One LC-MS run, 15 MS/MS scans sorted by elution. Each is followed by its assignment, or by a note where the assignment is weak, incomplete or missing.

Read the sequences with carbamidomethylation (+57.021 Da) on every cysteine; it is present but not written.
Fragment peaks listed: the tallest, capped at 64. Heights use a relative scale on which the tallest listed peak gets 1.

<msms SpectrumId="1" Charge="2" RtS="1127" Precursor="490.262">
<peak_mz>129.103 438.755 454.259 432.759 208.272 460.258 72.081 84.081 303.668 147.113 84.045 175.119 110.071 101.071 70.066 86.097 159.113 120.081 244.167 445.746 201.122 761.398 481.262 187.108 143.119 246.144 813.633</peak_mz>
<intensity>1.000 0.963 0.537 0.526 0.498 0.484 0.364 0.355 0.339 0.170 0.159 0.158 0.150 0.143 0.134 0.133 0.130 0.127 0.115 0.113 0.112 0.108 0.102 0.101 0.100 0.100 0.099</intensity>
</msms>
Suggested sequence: no reliable match

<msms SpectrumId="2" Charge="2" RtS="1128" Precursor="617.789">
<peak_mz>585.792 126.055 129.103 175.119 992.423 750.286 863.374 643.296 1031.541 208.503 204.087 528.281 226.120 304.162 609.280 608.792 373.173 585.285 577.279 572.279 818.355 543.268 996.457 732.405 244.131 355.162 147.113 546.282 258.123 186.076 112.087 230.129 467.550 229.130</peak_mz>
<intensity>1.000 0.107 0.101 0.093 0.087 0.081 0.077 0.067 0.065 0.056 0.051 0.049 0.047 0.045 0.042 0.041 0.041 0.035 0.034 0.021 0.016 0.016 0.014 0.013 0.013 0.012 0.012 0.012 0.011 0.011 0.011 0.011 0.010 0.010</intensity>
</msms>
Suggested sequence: unassigned

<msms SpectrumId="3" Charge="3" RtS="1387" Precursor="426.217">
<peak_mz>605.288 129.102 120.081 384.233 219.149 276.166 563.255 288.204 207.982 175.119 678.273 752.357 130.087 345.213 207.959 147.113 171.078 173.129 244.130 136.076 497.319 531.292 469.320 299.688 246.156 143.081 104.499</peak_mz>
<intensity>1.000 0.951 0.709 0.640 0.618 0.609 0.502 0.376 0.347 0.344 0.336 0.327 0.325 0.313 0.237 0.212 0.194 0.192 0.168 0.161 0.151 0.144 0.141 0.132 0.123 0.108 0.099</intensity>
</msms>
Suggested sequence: no peptide assigned

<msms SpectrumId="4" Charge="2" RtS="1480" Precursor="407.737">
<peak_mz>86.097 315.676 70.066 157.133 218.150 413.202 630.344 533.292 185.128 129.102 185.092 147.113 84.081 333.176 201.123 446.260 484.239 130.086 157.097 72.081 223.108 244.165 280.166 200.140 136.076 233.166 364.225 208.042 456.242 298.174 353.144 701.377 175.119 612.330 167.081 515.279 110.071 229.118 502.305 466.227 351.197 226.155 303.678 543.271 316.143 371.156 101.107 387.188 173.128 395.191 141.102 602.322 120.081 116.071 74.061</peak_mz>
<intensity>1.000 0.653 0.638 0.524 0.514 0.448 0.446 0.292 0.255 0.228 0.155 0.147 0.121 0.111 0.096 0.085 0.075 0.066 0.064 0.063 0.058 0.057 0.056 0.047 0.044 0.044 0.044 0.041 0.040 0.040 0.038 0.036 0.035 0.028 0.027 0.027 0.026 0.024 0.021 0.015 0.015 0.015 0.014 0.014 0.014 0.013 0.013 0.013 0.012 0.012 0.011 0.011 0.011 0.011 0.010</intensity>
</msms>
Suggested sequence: LAPSIDAK
Confidence: toss-up, 50%
Other contenders: LAPSLDAK [toss-up, 50%]
Ions assigned under the best match: imm P at 70.066, imm K-NH3 at 84.081, imm L/I at 86.097, imm K at 101.107, y1-H2O at 129.102, y1-NH3 at 130.086, y1 at 147.113, int. PS-CO at 157.097, a2 at 157.133, int. PS-H2O at 167.081, int. PS at 185.092, b2 at 185.128, y2-H2O at 200.140, y2-NH3 at 201.123, y2 at 218.150, int. ID at 229.118, int. PSI-H2O at 280.166, int. PSI at 298.174, y6²⁺ at 315.676, y3 at 333.176, y7²⁺ at 351.197, int. SIDA at 387.188, int. PSID at 413.202, y4 at 446.260, int. PSIDA at 484.239, y5-H2O at 515.279, y5 at 533.292, y6-H2O at 612.330, y6 at 630.344, y7 at 701.377

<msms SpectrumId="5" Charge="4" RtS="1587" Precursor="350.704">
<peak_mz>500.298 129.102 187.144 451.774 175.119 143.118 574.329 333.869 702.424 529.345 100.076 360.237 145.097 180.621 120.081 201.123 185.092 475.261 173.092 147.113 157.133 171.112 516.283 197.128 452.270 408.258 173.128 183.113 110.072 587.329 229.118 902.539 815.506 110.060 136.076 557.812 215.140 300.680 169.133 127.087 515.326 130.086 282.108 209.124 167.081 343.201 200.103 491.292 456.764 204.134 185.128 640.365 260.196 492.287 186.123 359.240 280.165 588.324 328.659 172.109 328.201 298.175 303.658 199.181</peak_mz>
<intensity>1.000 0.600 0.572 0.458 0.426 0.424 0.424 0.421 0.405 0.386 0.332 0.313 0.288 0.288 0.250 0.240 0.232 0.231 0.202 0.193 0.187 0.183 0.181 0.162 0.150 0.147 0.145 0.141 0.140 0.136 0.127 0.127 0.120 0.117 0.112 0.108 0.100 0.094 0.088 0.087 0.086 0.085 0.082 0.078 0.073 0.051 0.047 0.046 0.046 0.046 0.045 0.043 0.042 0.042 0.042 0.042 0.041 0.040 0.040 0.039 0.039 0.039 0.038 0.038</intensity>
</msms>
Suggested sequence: unknown

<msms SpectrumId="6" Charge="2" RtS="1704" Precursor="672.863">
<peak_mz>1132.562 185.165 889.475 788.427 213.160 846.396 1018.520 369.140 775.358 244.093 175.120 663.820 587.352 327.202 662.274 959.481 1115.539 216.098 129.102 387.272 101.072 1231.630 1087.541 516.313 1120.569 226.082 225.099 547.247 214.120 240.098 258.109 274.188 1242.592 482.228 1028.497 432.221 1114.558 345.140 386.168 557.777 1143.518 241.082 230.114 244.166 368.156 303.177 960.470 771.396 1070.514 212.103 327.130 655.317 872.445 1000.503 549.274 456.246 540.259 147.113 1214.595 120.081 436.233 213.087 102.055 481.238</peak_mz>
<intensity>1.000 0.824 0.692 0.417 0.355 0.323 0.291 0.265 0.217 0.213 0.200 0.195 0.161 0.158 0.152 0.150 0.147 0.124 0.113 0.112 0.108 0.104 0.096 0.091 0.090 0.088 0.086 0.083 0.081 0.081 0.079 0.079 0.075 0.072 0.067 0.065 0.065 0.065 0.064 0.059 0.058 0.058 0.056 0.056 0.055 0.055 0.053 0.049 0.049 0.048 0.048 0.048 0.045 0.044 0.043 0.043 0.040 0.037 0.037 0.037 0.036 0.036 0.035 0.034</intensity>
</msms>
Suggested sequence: no peptide assigned

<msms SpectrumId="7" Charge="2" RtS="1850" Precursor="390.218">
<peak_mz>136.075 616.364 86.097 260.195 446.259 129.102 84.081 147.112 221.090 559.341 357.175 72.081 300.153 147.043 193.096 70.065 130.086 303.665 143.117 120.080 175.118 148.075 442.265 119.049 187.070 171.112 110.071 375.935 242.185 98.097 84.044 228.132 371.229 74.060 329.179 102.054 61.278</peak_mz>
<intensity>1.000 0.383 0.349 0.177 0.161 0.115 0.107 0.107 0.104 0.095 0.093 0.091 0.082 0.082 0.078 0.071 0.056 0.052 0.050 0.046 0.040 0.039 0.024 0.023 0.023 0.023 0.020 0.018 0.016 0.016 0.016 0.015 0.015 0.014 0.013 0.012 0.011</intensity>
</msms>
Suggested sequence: YGLGEIK
Confidence: very likely, 90%
Ions assigned: imm E-H2O at 84.044, imm K-NH3 at 84.081, imm L/I at 86.097, imm E at 102.054, y1-H2O at 129.102, y1-NH3 at 130.086, imm Y at 136.075, int. GL-CO at 143.117, y1 at 147.112, int. GL at 171.112, int. GE at 187.070, a2 at 193.096, b2 at 221.090, int. GLG at 228.132, y2-H2O at 242.185, y2 at 260.195, int. LGE at 300.153, int. GLGE at 357.175, y3-H2O at 371.229, y4 at 446.259, y5 at 559.341, y6 at 616.364

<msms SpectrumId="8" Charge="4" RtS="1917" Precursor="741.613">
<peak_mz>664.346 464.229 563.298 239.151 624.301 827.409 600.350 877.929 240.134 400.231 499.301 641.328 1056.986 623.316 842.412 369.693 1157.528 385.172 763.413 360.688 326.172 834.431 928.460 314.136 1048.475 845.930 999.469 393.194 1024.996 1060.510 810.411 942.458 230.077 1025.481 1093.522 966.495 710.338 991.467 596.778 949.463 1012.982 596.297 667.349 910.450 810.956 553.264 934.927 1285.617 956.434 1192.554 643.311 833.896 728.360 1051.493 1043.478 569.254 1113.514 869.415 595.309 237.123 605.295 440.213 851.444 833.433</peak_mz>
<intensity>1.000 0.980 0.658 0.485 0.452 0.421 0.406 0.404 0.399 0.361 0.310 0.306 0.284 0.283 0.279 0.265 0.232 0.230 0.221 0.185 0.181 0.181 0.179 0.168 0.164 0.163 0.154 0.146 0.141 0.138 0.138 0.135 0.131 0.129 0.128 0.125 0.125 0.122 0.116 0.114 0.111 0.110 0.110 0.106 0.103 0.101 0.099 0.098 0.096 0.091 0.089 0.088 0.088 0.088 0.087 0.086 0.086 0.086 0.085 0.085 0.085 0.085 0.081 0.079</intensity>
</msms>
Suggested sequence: no reliable match

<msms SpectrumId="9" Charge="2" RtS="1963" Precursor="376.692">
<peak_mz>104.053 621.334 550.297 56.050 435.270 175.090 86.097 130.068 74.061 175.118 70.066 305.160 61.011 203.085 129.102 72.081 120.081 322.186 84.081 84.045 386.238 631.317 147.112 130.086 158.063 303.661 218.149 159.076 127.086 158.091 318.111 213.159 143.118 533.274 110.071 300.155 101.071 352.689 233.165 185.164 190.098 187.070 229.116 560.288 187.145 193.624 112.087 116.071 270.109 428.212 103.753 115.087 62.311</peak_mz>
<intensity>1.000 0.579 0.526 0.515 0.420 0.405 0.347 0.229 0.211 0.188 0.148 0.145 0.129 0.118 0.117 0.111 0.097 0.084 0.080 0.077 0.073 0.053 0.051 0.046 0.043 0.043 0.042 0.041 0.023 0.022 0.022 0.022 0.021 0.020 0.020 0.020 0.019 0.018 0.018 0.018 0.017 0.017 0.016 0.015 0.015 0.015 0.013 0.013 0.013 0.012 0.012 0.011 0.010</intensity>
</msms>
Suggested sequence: MAGGAAFK
Confidence: long shot, 25%
Other contenders: another sequence or form [likely, 75%]
Ions assigned: imm K-NH3 at 84.081, imm M at 104.053, imm F at 120.081, y1-H2O at 129.102, y1-NH3 at 130.086, y1 at 147.112, a2 at 175.090, b2 at 203.085, y6-NH3 at 533.274, y6 at 550.297, y7 at 621.334

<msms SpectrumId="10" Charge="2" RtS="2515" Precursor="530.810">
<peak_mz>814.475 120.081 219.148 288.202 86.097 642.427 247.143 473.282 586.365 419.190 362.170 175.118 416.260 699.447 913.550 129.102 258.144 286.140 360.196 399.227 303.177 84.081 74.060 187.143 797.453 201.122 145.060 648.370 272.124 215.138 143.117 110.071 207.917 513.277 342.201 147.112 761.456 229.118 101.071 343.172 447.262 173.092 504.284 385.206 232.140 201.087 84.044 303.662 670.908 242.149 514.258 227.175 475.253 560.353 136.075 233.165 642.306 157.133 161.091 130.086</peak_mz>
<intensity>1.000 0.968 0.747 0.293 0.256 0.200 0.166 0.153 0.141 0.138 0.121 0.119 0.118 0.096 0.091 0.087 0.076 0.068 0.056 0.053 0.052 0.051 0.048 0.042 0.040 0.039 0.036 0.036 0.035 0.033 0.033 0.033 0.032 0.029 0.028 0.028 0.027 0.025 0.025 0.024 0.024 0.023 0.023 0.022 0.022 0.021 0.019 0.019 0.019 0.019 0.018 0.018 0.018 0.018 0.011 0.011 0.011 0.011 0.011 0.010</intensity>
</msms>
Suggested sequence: unidentified

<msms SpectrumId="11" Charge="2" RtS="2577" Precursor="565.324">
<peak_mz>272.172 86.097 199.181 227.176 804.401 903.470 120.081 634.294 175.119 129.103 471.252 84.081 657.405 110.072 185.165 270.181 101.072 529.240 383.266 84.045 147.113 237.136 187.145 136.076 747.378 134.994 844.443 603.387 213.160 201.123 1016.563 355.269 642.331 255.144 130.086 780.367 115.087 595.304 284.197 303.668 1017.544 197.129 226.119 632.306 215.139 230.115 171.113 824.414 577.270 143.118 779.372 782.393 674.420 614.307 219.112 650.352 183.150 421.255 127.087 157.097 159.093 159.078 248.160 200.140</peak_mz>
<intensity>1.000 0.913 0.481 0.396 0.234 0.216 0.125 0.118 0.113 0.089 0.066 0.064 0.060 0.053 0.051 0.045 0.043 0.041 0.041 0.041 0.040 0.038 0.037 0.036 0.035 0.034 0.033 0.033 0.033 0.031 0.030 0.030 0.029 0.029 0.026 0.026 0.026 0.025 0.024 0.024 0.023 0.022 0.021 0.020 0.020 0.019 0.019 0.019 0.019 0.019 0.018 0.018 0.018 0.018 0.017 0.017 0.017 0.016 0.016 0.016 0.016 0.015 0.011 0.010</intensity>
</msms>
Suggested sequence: not identified

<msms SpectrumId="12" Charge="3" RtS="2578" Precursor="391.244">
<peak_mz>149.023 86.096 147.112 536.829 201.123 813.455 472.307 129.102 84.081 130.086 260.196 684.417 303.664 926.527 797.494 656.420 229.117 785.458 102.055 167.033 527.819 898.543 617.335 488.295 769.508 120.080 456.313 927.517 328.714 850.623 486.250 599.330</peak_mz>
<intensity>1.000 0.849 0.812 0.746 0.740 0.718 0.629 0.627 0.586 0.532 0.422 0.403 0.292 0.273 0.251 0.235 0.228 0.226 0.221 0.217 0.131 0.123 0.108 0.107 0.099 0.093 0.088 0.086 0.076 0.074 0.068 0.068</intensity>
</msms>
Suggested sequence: VEAFRLPVLK
Confidence: very likely, 90%
Ions assigned: imm K-NH3 at 84.081, imm L/I at 86.096, imm E at 102.055, imm F at 120.080, y1-H2O at 129.102, y1-NH3 at 130.086, y1 at 147.112, a2 at 201.123, b2 at 229.117, y2 at 260.196, y4 at 456.313, y8²⁺ at 472.307, int. AFRL at 488.295, y9-H2O²⁺ at 527.819, y9²⁺ at 536.829, a7 at 785.458, b7 at 813.455

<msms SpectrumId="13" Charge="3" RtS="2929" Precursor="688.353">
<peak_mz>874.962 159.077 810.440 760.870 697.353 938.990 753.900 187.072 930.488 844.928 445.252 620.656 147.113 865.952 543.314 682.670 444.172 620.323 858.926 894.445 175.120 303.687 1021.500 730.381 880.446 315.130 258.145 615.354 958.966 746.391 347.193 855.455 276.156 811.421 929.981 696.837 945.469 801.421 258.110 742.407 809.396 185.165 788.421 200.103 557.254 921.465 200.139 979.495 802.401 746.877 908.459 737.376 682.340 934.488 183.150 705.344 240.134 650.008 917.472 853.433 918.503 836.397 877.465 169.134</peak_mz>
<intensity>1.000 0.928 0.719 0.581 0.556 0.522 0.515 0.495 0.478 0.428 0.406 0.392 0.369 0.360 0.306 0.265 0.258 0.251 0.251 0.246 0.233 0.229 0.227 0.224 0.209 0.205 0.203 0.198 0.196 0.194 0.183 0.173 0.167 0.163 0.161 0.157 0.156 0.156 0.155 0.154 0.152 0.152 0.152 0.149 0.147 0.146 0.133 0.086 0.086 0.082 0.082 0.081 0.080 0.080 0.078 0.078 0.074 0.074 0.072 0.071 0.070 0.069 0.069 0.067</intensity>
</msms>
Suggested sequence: unknown

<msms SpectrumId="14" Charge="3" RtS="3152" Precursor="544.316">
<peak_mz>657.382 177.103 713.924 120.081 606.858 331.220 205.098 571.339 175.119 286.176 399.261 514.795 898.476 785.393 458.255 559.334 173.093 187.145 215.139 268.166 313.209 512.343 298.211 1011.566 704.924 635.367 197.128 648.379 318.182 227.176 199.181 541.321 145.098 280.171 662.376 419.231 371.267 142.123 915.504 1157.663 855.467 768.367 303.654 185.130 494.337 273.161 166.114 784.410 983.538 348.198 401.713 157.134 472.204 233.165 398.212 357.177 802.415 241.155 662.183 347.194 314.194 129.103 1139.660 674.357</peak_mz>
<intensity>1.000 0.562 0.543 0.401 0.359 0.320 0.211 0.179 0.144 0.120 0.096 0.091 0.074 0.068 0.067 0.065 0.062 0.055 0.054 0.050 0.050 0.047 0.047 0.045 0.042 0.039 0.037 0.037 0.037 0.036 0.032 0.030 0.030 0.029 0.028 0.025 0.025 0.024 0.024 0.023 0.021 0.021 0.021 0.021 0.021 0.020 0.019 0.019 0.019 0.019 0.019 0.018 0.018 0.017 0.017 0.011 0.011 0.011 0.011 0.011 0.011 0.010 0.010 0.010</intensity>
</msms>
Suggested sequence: no peptide assigned

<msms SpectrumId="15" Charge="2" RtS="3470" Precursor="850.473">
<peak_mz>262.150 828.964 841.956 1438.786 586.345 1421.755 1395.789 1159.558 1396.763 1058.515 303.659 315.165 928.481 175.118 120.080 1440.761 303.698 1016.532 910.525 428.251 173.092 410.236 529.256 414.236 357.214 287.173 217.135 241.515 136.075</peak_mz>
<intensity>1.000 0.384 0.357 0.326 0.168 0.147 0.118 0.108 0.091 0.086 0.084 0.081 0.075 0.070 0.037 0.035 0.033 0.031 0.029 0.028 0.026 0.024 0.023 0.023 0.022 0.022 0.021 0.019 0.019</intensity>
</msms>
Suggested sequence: TAAAVIRANLDRWSR
Confidence: toss-up, 55%
Other contenders: another sequence or form [toss-up, 45%]
Ions assigned: b2 at 173.092, y1 at 175.118, y2 at 262.150, a4 at 287.173, b4 at 315.165, b5 at 414.236, prec-NH3²⁺ at 841.956, b13-NH3 at 1421.755, b13 at 1438.786

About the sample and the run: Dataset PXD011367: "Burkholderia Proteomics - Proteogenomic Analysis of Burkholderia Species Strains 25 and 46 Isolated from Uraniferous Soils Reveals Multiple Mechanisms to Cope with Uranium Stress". Organism: Burkholderia sp. H5.7(2011). Sample conditions: strain: SRS-46; genome: SAMN08567954; material: cells; treatment: uranyl nitrate; dose: 1000 µM uranium; time: 1 day; medium: 4 M medium with 0.04% yeast extract. The proteins underwent trypsin digestion. Spectrometer: Q Exactive.